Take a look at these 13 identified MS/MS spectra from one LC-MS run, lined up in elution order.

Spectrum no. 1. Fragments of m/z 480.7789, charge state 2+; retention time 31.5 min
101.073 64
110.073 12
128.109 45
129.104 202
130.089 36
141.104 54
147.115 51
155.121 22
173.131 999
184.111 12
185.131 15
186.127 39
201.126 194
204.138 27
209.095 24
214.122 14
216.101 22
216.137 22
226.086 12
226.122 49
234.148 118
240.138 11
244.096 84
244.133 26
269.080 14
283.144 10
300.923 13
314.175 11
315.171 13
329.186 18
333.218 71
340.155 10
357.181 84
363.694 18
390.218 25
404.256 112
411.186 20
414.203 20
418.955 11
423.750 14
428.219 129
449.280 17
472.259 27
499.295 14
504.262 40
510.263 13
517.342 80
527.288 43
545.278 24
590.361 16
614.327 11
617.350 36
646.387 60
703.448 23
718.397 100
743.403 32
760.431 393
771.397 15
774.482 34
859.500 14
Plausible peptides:
#1 TVNEIAVSK [0.99]
Labelled peaks:
y1	147.115
y2	234.148
y3	333.218
y4	404.256
y5	517.342
y6	646.387
y7	760.431
y8	859.500
b2	201.126
b3	315.171
y1-18	129.104
y1-17	130.089
y2-18	216.137
y7-17	743.403
a2	173.131
int(IA)	185.131
int(VN-28)	186.127
int(VN)	214.122
int(NE-28)	216.101
int(NE-18)	226.086
int(NE)	244.096
int(EIA)	314.175
int(NEI)	357.181
int(NEIA)	428.219

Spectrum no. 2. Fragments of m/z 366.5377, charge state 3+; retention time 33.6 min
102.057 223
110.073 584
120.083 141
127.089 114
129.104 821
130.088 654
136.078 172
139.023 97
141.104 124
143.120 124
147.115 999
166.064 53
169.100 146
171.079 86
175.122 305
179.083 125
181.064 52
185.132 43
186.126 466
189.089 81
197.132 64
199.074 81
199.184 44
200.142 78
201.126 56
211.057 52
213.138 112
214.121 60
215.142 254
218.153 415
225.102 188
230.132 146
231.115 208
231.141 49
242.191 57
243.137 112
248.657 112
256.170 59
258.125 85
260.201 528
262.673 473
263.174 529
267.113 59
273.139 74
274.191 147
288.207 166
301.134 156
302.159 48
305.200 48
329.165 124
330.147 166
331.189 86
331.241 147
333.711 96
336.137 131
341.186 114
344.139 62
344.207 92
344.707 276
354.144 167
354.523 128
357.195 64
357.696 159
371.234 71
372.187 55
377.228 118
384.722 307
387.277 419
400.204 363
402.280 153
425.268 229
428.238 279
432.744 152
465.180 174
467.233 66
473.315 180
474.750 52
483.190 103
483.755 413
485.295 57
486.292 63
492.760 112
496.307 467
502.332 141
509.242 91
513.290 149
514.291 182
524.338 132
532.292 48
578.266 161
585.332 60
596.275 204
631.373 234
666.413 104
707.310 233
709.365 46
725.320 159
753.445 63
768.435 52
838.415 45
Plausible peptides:
#1 LESHELEIK [0.99]
Labelled peaks:
y1	147.115
y2	260.201
y4	502.332
y5	631.373
y6	768.435
y6(2+)	384.722
y7(2+)	428.238
y8(2+)	492.760
b2	243.137
b4	467.233
b5	596.275
b6	709.365
y1-18	129.104
y1-17	130.088
y2-18	242.191
y3-18	371.234
y8-18(2+)	483.755
b5-18	578.266
a2	215.142
int(ESH-18)	336.137
int(ESH)	354.144
int(ESHE)	483.190
int(HELE)	509.242
immonium E	102.057
immonium H	110.073
Likely also present: NVESGIAHIR (3+), giving y1 175.122, b2 214.121, y2 288.207, y3 425.268, y4 496.307, y6 666.413, y7 753.445

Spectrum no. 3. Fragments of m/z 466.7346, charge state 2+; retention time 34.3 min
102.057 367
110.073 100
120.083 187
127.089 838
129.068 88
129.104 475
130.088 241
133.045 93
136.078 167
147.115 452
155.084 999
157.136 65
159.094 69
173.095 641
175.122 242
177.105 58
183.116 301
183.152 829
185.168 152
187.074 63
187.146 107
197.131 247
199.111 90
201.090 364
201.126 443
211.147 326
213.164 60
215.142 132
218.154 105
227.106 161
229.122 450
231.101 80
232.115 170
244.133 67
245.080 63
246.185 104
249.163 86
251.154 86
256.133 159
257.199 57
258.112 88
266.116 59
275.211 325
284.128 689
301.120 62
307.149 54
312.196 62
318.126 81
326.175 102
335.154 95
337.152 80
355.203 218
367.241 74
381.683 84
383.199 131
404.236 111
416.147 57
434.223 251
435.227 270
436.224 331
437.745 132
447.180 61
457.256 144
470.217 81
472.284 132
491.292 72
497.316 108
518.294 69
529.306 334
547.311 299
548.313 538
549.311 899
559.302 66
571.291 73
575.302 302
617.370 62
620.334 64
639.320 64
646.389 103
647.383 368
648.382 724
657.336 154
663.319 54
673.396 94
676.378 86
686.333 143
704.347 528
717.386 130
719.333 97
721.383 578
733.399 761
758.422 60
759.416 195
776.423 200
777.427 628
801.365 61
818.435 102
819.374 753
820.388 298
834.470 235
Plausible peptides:
#1 LDEGNWAK [0.99]
Labelled peaks:
y1	147.115
y2	218.154
y3	404.236
y5	575.302
y6	704.347
y7	819.374
b2	229.122
y1-18	129.104
y1-17	130.088
y6-18	686.333
y7-18	801.365
a2	201.126
immonium E	102.057
immonium W	159.094
Likely also present: AEGFGPEVK (2+), giving b2 201.090, y2 246.185, b3 258.112, y4 472.284, y5 529.306, y6 676.378, y7 733.399

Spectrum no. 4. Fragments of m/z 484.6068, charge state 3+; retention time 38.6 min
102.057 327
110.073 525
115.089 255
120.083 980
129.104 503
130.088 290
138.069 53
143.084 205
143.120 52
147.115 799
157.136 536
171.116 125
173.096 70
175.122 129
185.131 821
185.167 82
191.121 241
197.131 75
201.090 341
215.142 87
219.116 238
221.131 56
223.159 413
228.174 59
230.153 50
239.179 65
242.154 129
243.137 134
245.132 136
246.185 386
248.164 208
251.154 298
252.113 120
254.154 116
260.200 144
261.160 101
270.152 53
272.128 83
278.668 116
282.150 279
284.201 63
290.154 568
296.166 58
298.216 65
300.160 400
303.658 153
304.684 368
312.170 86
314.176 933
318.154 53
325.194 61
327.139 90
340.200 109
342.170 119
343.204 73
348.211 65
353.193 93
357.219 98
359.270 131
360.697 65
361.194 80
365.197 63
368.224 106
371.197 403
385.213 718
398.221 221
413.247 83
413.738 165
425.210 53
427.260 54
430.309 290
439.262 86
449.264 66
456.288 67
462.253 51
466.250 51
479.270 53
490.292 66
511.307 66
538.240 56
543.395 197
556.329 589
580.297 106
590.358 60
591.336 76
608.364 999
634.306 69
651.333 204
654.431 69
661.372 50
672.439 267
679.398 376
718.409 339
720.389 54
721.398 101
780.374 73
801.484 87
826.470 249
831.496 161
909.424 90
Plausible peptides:
#1 INHTNAEELAIVK [0.99]
Labelled peaks:
y1	147.115
y2	246.185
y3	359.270
y4	430.309
y5	543.395
y6	672.439
y7	801.484
b3	365.197
b4	466.250
b5	580.297
b6	651.333
b7	780.374
b8	909.424
y1-18	129.104
y1-17	130.088
y2-18	228.174
y6-18	654.431
b6-17	634.306
immonium E	102.057
immonium H	110.073
Likely also present: HILDEITK (2+), giving y2 248.164, b2 251.154, b4 479.270, y4 490.292, y6 718.409, b6 721.398, y7 831.496

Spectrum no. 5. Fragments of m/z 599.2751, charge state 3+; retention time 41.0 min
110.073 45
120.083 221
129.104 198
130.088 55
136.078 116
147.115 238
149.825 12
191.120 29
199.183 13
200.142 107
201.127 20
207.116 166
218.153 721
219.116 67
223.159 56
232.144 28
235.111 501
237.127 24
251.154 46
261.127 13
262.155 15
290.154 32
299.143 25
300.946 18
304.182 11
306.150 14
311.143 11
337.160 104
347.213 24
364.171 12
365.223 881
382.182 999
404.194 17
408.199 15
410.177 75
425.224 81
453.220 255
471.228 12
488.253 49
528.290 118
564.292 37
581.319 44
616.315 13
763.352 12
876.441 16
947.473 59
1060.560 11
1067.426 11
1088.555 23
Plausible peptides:
#1 YYDEHPDFIQPESR [0.90]
Labelled peaks:
y2	262.155
y4	488.253
y5	616.315
y9	1088.555
b8	1067.426
y4-17	471.228
a2	299.143
immonium H	110.073
immonium F	120.083
immonium Y	136.078

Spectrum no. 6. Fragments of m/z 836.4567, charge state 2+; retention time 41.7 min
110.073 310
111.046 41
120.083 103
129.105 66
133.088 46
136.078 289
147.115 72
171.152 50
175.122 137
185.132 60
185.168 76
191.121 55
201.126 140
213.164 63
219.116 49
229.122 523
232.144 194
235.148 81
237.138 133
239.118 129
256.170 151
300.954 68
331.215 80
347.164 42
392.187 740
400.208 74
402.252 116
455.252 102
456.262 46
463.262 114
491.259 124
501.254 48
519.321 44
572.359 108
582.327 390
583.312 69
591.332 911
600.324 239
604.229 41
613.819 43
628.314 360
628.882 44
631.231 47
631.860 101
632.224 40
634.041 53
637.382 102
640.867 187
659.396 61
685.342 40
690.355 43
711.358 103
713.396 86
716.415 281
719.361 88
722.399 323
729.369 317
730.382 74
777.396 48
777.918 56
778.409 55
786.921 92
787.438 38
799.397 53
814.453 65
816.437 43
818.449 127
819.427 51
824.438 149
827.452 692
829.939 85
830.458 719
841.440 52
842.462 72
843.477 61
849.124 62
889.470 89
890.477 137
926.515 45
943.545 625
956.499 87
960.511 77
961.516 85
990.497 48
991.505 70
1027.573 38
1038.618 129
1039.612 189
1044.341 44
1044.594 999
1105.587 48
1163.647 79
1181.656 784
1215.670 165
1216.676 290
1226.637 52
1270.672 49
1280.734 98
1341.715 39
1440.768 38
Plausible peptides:
#1 VEYVHTINGSGLAVGR [0.99]
Labelled peaks:
y1	175.122
y2	232.144
y3	331.215
y4	402.252
y6	572.359
y7	659.396
y8	716.415
y9	830.458
y10	943.545
y11	1044.594
y12	1181.656
y12(2+)	591.332
y13	1280.734
y13(2+)	640.867
y14(2+)	722.399
y15(2+)	786.921
b2	229.122
b3	392.187
b4	491.259
b5	628.314
b6	729.369
b8	956.499
b12	1270.672
b14	1440.768
y10-17	926.515
y11-17	1027.573
y12-18	1163.647
y12-18(2+)	582.327
y13-18(2+)	631.860
y14-18(2+)	713.396
y15-18(2+)	777.918
y15-17(2+)	778.409
b6-18	711.358
b7-18	824.438
a2	201.126
a4	463.262
a5	600.324
precursor-18(2+)	827.452
int(LA)	185.132
int(VH)	237.138
int(HT)	239.118
int(YVHT)	501.254
immonium H	110.073
immonium Y	136.078

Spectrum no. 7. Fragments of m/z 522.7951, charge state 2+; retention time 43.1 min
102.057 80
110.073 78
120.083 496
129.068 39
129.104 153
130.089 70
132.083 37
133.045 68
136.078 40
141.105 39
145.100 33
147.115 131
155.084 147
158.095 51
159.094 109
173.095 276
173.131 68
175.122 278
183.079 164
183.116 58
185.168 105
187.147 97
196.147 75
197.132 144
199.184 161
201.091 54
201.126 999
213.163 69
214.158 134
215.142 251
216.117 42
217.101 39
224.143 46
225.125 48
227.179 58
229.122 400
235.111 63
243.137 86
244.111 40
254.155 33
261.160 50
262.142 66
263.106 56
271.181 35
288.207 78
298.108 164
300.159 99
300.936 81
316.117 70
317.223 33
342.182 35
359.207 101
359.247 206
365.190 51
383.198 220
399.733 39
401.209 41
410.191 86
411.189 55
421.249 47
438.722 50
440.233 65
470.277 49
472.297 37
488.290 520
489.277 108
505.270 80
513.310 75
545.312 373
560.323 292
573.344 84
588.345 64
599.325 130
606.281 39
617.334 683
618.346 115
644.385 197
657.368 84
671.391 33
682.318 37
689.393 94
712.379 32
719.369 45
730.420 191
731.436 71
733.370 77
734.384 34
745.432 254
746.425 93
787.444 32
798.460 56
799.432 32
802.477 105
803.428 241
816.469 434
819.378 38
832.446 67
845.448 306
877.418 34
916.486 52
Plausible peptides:
#1 DIATVGEIAR [0.99]
Labelled peaks:
y1	175.122
y3	359.247
y4	488.290
y5	545.312
y6	644.385
y7	745.432
y8	816.469
b2	229.122
b3	300.159
b4	401.209
b8	799.432
y1-17	158.095
y4-18	470.277
y8-18	798.460
y8-18(2+)	399.733
b4-18	383.198
a2	201.126
immonium E	102.057
Likely also present: QILTVGDAVK (2+), giving y1 147.115, y3 317.223, y5 489.277, y6 588.345, y7 689.393, y8 802.477

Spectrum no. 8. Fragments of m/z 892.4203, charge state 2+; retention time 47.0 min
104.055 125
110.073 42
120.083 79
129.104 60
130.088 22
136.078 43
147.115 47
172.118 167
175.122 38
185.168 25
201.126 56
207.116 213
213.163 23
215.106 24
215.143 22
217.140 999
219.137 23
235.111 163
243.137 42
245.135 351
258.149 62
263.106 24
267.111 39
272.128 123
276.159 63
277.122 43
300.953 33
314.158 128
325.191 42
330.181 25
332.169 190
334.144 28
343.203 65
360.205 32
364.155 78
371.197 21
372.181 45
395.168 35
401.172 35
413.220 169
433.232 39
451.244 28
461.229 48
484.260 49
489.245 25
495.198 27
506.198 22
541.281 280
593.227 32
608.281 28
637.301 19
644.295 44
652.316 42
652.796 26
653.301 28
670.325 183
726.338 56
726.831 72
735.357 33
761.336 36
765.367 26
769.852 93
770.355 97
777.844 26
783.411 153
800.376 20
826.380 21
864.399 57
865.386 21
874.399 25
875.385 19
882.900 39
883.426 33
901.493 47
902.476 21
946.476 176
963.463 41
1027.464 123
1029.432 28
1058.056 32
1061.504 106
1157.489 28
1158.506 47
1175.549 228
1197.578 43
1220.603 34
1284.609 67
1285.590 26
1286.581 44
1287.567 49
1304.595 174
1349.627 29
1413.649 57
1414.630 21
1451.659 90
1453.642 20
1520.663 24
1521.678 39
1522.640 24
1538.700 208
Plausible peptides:
#1 MISFENDYLEGAHEK isolated at M+1 [0.90]
Labelled peaks:
y1	147.115
y2	276.159
y3	413.220
y4	484.260
y5	541.281
y6	670.325
y7	783.411
y8	946.476
y9	1061.504
y10	1175.549
y11	1304.595
y11(2+)	652.796
y12	1451.659
y12(2+)	726.338
y13	1538.700
y13(2+)	769.852
b2	245.135
b3	332.169
b5	608.281
y1-18	129.104
y1-17	130.088
y2-18	258.149
y6-18	652.316
y6-17	653.301
y11-18	1286.581
y11-17	1287.567
y13-17	1521.678
y13-17(2+)	761.336
b3-18	314.158
b4-18	461.229
a2	217.140
int(IS)	201.126
int(SF-28)	207.116
int(LE-28)	215.143
int(SF)	235.111
int(LE)	243.137
int(HE)	267.111
int(FE)	277.122
int(SFE)	364.155
int(LEGA)	371.197
int(FEND)	506.198
immonium M	104.055
immonium H	110.073
immonium F	120.083
immonium Y	136.078
y13(2+) 13C	770.355

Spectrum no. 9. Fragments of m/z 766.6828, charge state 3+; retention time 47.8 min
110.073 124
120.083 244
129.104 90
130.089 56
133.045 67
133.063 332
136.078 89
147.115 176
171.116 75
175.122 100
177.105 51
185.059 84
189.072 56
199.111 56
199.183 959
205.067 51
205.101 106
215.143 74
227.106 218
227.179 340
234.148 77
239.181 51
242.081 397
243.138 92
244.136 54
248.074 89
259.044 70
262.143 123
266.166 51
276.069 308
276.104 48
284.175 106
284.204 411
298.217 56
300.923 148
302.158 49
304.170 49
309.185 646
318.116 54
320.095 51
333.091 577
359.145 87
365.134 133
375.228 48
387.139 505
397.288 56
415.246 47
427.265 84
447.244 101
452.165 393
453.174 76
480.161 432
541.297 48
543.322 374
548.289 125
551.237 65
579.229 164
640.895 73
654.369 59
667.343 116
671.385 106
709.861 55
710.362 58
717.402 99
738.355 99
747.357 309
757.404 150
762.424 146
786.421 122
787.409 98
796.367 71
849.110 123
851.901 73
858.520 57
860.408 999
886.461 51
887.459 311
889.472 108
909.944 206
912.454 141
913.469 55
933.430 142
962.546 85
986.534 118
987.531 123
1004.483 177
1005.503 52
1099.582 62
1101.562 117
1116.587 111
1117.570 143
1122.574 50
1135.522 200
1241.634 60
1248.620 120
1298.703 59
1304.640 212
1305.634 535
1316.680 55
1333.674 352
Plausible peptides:
#1 DC(cam)GFVPEC(cam)PNC(cam)SITLTYHK [0.99]
Labelled peaks:
y1	147.115
y2	284.175
y3	447.244
y4	548.289
y6	762.424
y8	962.546
y9	1122.574
y11	1333.674
y11(2+)	667.343
y12(2+)	747.357
y14(2+)	860.408
y15(2+)	909.944
b2	276.069
b3	333.091
b4	480.161
b5	579.229
y1-18	129.104
y1-17	130.089
y2-18	266.166
y12-18(2+)	738.355
y14-17(2+)	851.901
a2	248.074
a4	452.165
a5	551.237
int(GFV)	304.170
int(C(cam)GF)	365.134
int(PEC(cam))	387.139
immonium H	110.073
immonium F	120.083
immonium C(cam)	133.045
immonium Y	136.078

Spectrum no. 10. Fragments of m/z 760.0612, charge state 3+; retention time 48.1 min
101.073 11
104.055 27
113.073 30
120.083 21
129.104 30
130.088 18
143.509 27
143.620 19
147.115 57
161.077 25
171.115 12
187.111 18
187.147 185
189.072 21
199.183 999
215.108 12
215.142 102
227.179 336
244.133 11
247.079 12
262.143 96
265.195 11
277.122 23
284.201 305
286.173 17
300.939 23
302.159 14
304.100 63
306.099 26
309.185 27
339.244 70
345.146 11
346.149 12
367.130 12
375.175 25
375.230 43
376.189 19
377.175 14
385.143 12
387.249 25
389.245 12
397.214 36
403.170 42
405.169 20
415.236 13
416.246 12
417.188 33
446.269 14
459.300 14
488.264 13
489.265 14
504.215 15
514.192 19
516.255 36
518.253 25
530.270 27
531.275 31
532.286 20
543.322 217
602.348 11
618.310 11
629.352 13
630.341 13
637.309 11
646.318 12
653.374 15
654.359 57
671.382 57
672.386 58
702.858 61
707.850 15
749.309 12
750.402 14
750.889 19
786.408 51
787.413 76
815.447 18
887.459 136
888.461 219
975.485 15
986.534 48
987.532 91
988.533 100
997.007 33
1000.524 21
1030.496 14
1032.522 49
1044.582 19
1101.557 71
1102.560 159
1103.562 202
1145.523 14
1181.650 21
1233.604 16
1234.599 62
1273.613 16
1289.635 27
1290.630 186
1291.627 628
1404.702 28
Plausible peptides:
#1 TLASEM(ox)TTFVHSQAALDQAIK [0.90]
Labelled peaks:
y1	147.115
y4	459.300
y10	1044.582
y11	1181.650
y15(2+)	815.447
y18(2+)	997.007
y19(2+)	1032.522
b2	215.142
b11	1234.599
y1-18	129.104
y1-17	130.088
y19-64(2+)	1000.524
a2	187.147
immonium Q	101.073
immonium M	104.055
immonium F	120.083

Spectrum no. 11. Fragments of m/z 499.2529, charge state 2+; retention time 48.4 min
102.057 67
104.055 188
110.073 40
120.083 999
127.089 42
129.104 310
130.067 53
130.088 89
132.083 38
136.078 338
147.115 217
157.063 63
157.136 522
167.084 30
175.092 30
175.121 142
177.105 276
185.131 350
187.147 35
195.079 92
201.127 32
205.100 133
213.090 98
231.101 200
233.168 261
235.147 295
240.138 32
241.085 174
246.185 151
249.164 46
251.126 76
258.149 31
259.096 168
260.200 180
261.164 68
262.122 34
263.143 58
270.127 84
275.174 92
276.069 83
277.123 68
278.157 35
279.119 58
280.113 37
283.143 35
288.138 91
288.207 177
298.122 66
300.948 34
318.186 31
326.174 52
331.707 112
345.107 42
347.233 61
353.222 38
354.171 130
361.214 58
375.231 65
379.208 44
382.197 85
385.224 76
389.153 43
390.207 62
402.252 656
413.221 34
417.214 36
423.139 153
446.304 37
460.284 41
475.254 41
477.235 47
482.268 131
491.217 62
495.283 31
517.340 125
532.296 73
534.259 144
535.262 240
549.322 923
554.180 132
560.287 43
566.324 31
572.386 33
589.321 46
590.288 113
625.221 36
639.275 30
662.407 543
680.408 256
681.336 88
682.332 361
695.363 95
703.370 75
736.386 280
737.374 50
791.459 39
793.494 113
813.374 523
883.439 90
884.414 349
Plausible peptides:
#1 LAMFC(cam)DIK [0.99]
Labelled peaks:
y1	147.115
y2	260.200
y3	375.231
y4	535.262
y5	682.332
y6	813.374
y7	884.414
b2	185.131
y1-18	129.104
y1-17	130.088
a2	157.136
int(C(cam)DI)	389.153
int(FC(cam)D)	423.139
int(MFC(cam)D)	554.180
immonium M	104.055
immonium F	120.083

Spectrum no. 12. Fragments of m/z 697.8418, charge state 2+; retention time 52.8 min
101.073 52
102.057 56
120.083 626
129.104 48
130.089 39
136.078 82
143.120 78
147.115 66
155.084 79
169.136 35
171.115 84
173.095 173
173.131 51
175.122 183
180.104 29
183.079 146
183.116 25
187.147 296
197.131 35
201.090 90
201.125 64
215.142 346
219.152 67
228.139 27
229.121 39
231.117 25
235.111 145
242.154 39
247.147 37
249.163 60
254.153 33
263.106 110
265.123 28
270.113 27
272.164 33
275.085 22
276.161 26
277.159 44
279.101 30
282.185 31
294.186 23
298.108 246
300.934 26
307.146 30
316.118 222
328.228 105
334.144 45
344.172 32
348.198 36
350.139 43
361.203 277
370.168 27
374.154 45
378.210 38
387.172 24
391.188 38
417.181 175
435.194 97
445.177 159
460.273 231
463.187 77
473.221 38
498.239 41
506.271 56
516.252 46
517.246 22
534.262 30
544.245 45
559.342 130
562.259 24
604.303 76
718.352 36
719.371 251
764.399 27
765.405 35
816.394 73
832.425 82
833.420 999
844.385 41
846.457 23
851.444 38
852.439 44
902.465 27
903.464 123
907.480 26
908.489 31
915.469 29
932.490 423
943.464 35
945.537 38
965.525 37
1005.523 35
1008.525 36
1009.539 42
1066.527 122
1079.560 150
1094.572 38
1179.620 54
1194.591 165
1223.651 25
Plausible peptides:
#1 EADFVNC(cam)VVWR [0.99]
Labelled peaks:
y1	175.122
y2	361.203
y3	460.273
y4	559.342
y5	719.371
y6	833.420
y7	932.490
y8	1079.560
y9	1194.591
b2	201.090
b3	316.118
b4	463.187
b5	562.259
y6-17	816.394
y7-17	915.469
b2-18	183.079
b3-18	298.108
b4-18	445.177
b5-18	544.245
a1	102.057
a2	173.095
a4	435.194
a5	534.262
int(FV-28)	219.152
int(DF-28)	235.111
int(FV)	247.147
int(DF)	263.106
int(NC(cam))	275.085
int(ADF)	334.144
int(VNC(cam))	374.154
int(VNC(cam)V)	473.221
immonium F	120.083

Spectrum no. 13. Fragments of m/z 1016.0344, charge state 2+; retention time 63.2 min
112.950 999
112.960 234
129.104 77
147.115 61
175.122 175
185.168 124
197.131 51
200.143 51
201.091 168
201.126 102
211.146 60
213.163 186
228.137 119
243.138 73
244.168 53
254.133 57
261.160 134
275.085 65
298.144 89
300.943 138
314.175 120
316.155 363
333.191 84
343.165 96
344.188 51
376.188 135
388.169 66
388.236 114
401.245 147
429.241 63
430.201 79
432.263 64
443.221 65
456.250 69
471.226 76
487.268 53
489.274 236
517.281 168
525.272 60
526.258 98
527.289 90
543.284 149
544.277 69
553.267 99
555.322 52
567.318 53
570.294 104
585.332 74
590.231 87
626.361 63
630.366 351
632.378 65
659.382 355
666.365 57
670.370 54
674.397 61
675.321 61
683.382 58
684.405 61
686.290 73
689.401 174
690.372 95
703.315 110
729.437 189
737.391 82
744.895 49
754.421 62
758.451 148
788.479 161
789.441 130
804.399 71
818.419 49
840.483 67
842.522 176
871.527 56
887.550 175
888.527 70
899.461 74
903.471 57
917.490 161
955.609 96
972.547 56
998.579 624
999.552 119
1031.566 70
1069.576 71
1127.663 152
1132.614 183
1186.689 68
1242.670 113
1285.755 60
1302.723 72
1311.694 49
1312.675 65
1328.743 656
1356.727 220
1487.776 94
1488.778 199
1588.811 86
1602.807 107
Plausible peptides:
#1 LSDINC(cam)PVTC(cam)IVGLLDNK [0.99]
Labelled peaks:
y1	147.115
y2	261.160
y3	376.188
y4	489.274
y6	659.382
y7	758.451
y8	871.527
y9	1031.566
y10	1132.614
y12	1328.743
y13	1488.778
y13(2+)	744.895
y14	1602.807
b2	201.126
b3	316.155
b4	429.241
b5	543.284
b6	703.315
y1-18	129.104
y5-17	585.332
b3-18	298.144
b5-18	525.272
b5-17	526.258
b6-17	686.290
a4	401.245
a6	675.321
int(DIN)	343.165
int(INC(cam))	388.169
int(SDIN)	430.201
int(LLDN)	456.250
int(PVTC(cam)IV)	670.370
Likely also present: AEIETMNDGDILVLENVR (2+), giving y1 175.122, b2 201.091, b3 314.175, y3 388.236, b4 443.221, y4 517.281, y5 630.366, y6 729.437, y7 842.522, y8 955.609, y10 1127.663, y12 1356.727, y13 1487.776

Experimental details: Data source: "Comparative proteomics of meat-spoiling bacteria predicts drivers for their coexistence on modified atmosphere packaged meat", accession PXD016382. Recorded for this sample: material: bacterial cells; medium: meat simulation medium; time: exponential growth phase. Digestion: trypsin. The fragmentation method was HCD, and the measurements were made on Q Exactive HF-X.